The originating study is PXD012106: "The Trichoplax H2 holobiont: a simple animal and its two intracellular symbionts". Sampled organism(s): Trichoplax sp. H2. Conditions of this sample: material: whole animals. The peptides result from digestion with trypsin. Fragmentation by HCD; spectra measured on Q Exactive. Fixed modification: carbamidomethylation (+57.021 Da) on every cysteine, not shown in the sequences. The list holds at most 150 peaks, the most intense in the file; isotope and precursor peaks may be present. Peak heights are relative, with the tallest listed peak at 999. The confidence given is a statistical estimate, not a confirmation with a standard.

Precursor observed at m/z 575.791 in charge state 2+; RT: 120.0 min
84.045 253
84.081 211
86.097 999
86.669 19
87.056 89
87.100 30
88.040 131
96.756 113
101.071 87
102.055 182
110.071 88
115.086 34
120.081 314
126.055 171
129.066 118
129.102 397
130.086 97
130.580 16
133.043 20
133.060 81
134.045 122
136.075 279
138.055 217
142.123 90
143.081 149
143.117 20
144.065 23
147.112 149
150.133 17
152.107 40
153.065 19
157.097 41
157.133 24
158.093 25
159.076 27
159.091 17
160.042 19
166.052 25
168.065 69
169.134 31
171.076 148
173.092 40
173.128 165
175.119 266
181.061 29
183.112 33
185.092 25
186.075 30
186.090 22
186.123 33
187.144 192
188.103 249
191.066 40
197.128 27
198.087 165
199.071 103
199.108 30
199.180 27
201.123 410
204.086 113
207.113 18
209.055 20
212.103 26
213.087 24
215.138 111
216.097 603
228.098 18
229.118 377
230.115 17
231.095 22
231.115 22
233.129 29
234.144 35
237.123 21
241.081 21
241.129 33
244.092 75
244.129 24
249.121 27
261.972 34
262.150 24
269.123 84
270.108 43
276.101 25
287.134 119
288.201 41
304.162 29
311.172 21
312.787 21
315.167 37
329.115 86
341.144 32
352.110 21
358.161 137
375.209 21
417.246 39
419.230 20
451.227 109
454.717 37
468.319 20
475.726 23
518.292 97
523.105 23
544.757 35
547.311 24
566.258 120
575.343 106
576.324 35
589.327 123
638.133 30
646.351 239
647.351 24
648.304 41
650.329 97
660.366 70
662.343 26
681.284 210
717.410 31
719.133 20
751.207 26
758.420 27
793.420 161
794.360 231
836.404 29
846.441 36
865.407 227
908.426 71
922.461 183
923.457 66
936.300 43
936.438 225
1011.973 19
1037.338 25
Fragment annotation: E-H2O immonium (84.045) | L/I immonium (86.097) | L/I immonium M+1 (87.100) | E immonium (102.055) | F immonium (120.081) | y1-NH3+ (158.093) | y1+ (175.119) | a2+ (201.123) | GAT-H2O internal (212.103) | b2+ (229.118) | GAT internal (230.115) | y2-NH3+ (287.134) | y2+ (304.162) | y6-NH3++ (315.167) | b3+ (358.161) | y3+ (417.246) | y4+ (518.292) | y5+ (589.327) | y6+ (646.351) | y6+ M+1 (647.351) | y7+ (793.420) | y8+ (922.461) | y8+ M+1 (923.457)
Call: VEEFGATIER, probability 99%
Theoretical neutral mass: 1149.5666 Da
Explained intensity: 34%
Neutral mass: 1149.567 Da
Order not fixed by the main ion series: V1-E2